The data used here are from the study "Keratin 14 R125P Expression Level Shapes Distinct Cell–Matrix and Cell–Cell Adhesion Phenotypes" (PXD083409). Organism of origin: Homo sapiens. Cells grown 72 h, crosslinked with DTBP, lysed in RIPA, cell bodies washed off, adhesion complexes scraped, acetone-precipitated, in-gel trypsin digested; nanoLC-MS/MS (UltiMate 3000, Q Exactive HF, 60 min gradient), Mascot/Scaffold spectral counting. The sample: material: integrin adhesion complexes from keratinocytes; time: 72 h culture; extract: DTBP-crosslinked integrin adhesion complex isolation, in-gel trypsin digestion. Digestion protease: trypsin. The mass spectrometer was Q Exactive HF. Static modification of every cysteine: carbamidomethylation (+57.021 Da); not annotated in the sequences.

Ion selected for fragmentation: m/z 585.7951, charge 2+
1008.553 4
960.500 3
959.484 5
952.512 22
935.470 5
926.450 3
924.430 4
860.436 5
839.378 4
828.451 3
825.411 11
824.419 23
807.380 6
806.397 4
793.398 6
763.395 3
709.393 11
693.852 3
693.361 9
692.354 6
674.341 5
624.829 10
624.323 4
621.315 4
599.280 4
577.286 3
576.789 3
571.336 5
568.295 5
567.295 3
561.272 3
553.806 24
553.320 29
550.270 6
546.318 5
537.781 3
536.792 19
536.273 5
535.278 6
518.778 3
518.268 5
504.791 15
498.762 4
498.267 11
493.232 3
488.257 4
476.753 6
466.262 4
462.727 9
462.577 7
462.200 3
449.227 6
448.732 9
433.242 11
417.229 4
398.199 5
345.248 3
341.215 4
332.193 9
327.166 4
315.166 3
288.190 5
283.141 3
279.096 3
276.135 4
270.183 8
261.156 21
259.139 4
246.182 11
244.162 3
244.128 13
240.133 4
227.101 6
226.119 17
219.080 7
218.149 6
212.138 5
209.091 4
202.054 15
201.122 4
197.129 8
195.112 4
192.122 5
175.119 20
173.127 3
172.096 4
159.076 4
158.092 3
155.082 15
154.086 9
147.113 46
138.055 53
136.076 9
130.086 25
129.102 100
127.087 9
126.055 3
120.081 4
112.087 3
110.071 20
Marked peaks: 147.113 [y1], 261.156 [y2], 332.193 [y3], 433.242 [y4], 546.318 [y5], 709.393 [y6], 824.419 [y7], 952.512 [y8], 476.753 [y8^2], 550.270 [y9^2], 219.080 [b2], 462.200 [b4], 129.102 [y1-H2O], 130.086 [y1-NH3], 244.128 [y2-NH3], 315.166 [y3-NH3], 692.354 [y6-NH3], 806.397 [y7-H2O], 807.380 [y7-NH3], 935.470 [y8-NH3], 155.082 [b2-CH4SO], 576.789 [parent-H2O^2], 577.286 [parent-NH3^2], 493.232 [int(DYLT)], 136.076 [Y immonium]
Candidate: AM[Oxidation]KDYLTANK, firm
Elemental formula: C50H83N13O17S
Theoretical neutral mass: 1169.5751 Da
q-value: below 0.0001
Source protein: Beta-galactoside alpha-2,6-sialyltransferase 2 (ST6GAL2, Q96JF0)
Residues: 224-233
Species: Homo sapiens